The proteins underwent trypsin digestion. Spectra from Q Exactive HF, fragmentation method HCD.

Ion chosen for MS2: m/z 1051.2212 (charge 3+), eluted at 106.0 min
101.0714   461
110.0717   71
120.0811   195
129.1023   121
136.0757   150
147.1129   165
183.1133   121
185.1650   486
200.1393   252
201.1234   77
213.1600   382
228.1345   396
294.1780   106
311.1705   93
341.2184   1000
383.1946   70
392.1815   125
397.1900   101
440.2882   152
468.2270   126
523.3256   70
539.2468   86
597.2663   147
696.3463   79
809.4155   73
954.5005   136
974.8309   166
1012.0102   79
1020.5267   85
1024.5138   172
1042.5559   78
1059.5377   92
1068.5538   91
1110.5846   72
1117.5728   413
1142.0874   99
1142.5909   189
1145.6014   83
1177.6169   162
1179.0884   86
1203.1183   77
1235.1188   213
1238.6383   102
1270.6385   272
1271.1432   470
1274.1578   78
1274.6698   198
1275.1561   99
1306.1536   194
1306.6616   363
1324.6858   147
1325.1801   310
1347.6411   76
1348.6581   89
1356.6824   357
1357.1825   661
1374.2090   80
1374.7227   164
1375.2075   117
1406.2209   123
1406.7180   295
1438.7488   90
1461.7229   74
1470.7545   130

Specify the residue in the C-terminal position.
Residue: lysine (K).

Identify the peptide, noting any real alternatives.
IVQVTAADAFLDLIRNM(ox)FPPNLVEACFK
How sure: high
Alternative assignments: nothing close

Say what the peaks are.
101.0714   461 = Q immonium
110.0717   71 = none
120.0811   195 = F immonium
129.1023   121 = y1-H2O+
136.0757   150 = none
147.1129   165 = y1+
183.1133   121 = int. VT-H2O
185.1650   486 = a2+
200.1393   252 = int. VQ-CO
201.1234   77 = int. VT
213.1600   382 = b2+
228.1345   396 = int. VQ
294.1780   106 = y2+
311.1705   93 = none
341.2184   1000 = b3+
383.1946   70 = none
392.1815   125 = none
397.1900   101 = y3+
440.2882   152 = b4+
468.2270   126 = y4+
523.3256   70 = b5-H2O+
539.2468   86 = none
597.2663   147 = y5+
696.3463   79 = y6+
809.4155   73 = y7+
954.5005   136 = y16++
974.8309   166 = none
1012.0102   79 = y17++
1020.5267   85 = y9+
1024.5138   172 = none
1042.5559   78 = none
1059.5377   92 = y18-H2O++
1068.5538   91 = y18++
1110.5846   72 = none
1117.5728   413 = y10+
1142.0874   99 = y19++
1142.5909   189 = y19++ iso1
1145.6014   83 = y20-CH4SO++
1177.6169   162 = y20++
1179.0884   86 = none
1203.1183   77 = y21-CH4SO++
1235.1188   213 = y21++
1238.6383   102 = y22-CH4SO++
1270.6385   272 = y22++
1271.1432   470 = y22++ iso1
1274.1578   78 = y23-CH4SO++
1274.6698   198 = y23-CH4SO++ iso1
1275.1561   99 = none
1306.1536   194 = y23++
1306.6616   363 = y23++ iso1
1324.6858   147 = y24-CH4SO++
1325.1801   310 = y24-CH4SO++ iso1
1347.6411   76 = none
1348.6581   89 = none
1356.6824   357 = y24++
1357.1825   661 = y24++ iso1
1374.2090   80 = y25-CH4SO++
1374.7227   164 = y25-CH4SO++ iso1
1375.2075   117 = none
1406.2209   123 = y25++
1406.7180   295 = y25++ iso1
1438.7488   90 = none
1461.7229   74 = y26-NH3++
1470.7545   130 = none

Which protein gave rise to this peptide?
Excitatory amino acid transporter 1 (Slc1a3, P56564), residues 161 to 188.

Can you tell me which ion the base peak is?
You are looking at b3+ at m/z 341.2184, which corresponds to the first 3 residues (IVQ), charge 1+.